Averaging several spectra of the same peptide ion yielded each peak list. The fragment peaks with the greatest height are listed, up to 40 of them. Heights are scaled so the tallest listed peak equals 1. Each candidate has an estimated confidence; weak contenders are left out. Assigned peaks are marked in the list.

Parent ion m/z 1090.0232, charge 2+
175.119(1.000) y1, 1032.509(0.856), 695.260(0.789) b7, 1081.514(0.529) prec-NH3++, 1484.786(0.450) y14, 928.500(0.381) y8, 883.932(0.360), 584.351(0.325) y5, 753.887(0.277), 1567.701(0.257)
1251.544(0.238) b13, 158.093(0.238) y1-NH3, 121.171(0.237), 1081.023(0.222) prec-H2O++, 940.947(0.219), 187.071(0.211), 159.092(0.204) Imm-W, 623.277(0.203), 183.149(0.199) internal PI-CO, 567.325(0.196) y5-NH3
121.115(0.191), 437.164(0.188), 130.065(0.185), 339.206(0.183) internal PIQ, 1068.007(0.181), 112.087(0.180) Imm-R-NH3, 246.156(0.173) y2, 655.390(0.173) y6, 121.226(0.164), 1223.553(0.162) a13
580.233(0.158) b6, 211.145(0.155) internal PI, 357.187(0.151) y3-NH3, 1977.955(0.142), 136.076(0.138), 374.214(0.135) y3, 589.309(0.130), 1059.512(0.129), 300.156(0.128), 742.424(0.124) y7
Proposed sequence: DALNSGDTAALAEWSAPIQAR with a sodium ion in place of a proton (+21.982 Da) (unlocalised) - 0.90
Protein match: 5-methyltetrahydropteroyltriglutamate--homocysteine methyltransferase (metE, P25665) | Taxon: Escherichia coli

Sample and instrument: The sample was prepared from Escherichia coli. Fragmentation technique: HCD.